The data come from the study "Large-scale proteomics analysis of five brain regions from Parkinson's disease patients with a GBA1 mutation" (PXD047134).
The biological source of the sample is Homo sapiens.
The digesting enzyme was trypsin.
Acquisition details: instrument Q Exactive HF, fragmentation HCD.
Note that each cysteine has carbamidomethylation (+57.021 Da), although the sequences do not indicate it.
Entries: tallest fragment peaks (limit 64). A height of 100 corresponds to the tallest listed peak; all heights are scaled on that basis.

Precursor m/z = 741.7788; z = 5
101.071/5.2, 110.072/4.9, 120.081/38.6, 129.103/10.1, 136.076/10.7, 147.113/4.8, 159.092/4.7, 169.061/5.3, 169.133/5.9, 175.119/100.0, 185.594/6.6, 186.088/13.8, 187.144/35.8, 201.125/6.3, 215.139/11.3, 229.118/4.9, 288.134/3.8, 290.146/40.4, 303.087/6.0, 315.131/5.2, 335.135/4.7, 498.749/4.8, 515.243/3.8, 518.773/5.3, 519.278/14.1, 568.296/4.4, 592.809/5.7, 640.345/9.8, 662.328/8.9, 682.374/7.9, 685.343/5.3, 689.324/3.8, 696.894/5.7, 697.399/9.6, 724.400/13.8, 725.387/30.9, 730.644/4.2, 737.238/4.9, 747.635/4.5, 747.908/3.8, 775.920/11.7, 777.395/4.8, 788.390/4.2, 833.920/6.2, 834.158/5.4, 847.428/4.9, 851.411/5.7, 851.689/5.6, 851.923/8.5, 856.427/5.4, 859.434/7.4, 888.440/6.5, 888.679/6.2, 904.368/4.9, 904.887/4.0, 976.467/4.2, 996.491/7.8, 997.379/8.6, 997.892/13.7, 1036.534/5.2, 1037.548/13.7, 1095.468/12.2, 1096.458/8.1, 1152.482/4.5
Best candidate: GQEVSPKVYFMKQTIGNSCGTIGLIHAVANNQDK (prob. 90%)
PTMs: only the fixed ones | Molecular formula: C160H258N46O51S2 | Mass error: +3.4 ppm | From protein: Ubiquitin carboxyl-terminal hydrolase isozyme L1 (UCHL1, P09936) | Residues: 72-105 | Species: Homo sapiens | Stretches of unproven order: G1-Q2, V4-P6, K7-F10, M11-C19, G20-T21, G23-I25, A29-D33
Ion assignments:
101.071/5.2 <imm(Q)>, 110.072/4.9 <imm(H)>, 120.081/38.6 <imm(F)>, 129.103/10.1 <y1-H2O+>, 136.076/10.7 <imm(Y)>, 147.113/4.8 <y1+>, 159.092/4.7 <unassigned>, 169.061/5.3 <b2-NH3+>, 169.133/5.9 <unassigned>, 175.119/100.0 <unassigned>, 185.594/6.6 <unassigned>, 186.088/13.8 <b2+>, 187.144/35.8 <unassigned>, 201.125/6.3 <unassigned>, 215.139/11.3 <unassigned>, 229.118/4.9 <unassigned>, 288.134/3.8 <unassigned>, 290.146/40.4 <unassigned>, 303.087/6.0 <unassigned>, 315.131/5.2 <b3+>, 335.135/4.7 <unassigned>, 498.749/4.8 <y9++>, 515.243/3.8 <unassigned>, 518.773/5.3 <unassigned>, 519.278/14.1 <unassigned>, 568.296/4.4 <b10++>, 592.809/5.7 <unassigned>, 640.345/9.8 <y12++>, 662.328/8.9 <unassigned>, 682.374/7.9 <unassigned>, 685.343/5.3 <unassigned>, 689.324/3.8 <y6+>, 696.894/5.7 <y13++>, 697.399/9.6 <y13++ isotope>, 724.400/13.8 <unassigned>, 725.387/30.9 <unassigned>, 730.644/4.2 <unassigned>, 737.238/4.9 <unassigned>, 747.635/4.5 <unassigned>, 747.908/3.8 <unassigned>, 775.920/11.7 <y15++>, 777.395/4.8 <unassigned>, 788.390/4.2 <y7+>, 833.920/6.2 <unassigned>, 834.158/5.4 <unassigned>, 847.428/4.9 <y16-NH3++>, 851.411/5.7 <unassigned>, 851.689/5.6 <unassigned>, 851.923/8.5 <unassigned>, 856.427/5.4 <unassigned>, 859.434/7.4 <y8+>, 888.440/6.5 <unassigned>, 888.679/6.2 <unassigned>, 904.368/4.9 <unassigned>, 904.887/4.0 <unassigned>, 976.467/4.2 <y19-NH3++>, 996.491/7.8 <y9+>, 997.379/8.6 <unassigned>, 997.892/13.7 <unassigned>, 1036.534/5.2 <y28+++>, 1037.548/13.7 <unassigned>, 1095.468/12.2 <unassigned>, 1096.458/8.1 <unassigned>, 1152.482/4.5 <unassigned>